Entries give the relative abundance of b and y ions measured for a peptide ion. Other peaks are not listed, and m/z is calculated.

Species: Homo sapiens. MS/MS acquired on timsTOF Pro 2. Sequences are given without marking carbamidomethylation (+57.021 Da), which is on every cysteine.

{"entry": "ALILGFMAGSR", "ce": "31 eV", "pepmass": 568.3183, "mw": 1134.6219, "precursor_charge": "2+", "data": [[298.2125,33,"b3"],[390.2096,100,"y4"],[521.2501,61,"y5"],[668.3185,25,"y6"],[725.3399,72,"y7"],[838.4240,61,"y8"],[951.5081,47,"y9"]]}

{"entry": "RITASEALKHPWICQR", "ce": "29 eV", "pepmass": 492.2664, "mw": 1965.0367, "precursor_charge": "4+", "data": [[270.1924,27,"b2"],[288.6497,9,"y4 2+"],[303.1775,25,"y2"],[371.2401,78,"b3"],[430.2158,74,"y6 2+"],[442.2773,89,"b4"],[463.2082,28,"y3"],[498.7452,50,"y7 2+"],[529.3093,85,"b5"],[554.3171,39,"b10 2+"],[562.7927,81,"y8 2+"],[576.2922,51,"y4"],[619.3348,26,"y9 2+"],[654.8533,44,"y10 2+"],[658.3519,9,"b6"],[729.3890,10,"b7"],[762.3716,18,"y5"],[762.8906,26,"y12 2+"],[842.4730,39,"b8"],[859.4243,42,"y6"],[970.5680,22,"b9"],[996.4832,100,"y7"]]}

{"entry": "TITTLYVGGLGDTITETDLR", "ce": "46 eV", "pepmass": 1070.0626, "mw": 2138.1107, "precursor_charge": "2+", "data": [[288.2030,36,"y2"],[316.1867,32,"b3"],[403.2299,15,"y3"],[417.2344,37,"b4"],[504.2776,63,"y4"],[530.3184,100,"b5"],[633.3203,16,"y5"],[693.3818,33,"b6"],[734.3679,89,"y6"],[792.4502,55,"b7"],[847.4520,13,"y7"],[849.4716,68,"b8"],[906.4931,29,"b9"],[948.4996,56,"y8"],[1019.5771,16,"b10"],[1063.5266,73,"y9"],[1076.5986,32,"b11"],[1120.5481,61,"y10"],[1233.6321,35,"y11"],[1290.6536,53,"y12"],[1292.6732,56,"b13"],[1347.6750,89,"y13"],[1446.7434,44,"y14"],[1609.8068,63,"y15"]]}

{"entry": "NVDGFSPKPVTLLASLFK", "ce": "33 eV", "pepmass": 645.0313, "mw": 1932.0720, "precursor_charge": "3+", "data": [[214.1186,100,"b2"],[407.2653,9,"y3"],[494.2973,38,"y4"],[521.2719,60,"b10 2+"],[565.3344,46,"y5"],[657.4132,21,"y12 2+"],[678.4185,19,"y6"],[700.9292,39,"y13 2+"],[791.5026,20,"y7"],[802.9742,42,"y15 2+"],[860.4876,60,"y16 2+"],[892.5502,31,"y8"],[991.6187,21,"y9"],[1088.6714,41,"y10"],[1313.8191,19,"y12"]]}

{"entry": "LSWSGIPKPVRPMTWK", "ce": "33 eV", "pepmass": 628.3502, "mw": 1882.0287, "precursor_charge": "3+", "data": [[507.7813,68,"y8 2+"],[571.8288,56,"y9 2+"],[611.3588,60,"b11 2+"],[620.3552,28,"y10 2+"],[662.3331,34,"y5"],[676.8972,66,"y11 2+"],[705.4080,48,"y12 2+"],[748.9240,35,"y13 2+"],[841.9636,48,"y14 2+"],[885.4796,27,"y15 2+"],[1014.5554,100,"y8"],[1239.7030,47,"y10"]]}

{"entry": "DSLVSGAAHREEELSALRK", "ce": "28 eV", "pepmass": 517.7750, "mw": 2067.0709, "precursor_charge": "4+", "data": [[416.2980,34,"y3"],[487.3351,100,"y4"],[574.3671,25,"y5"],[684.3731,48,"y11 2+"],[687.4512,12,"y6"],[719.8917,58,"y12 2+"],[755.4102,30,"y13 2+"],[783.9210,59,"y14 2+"],[827.4370,31,"y15 2+"]]}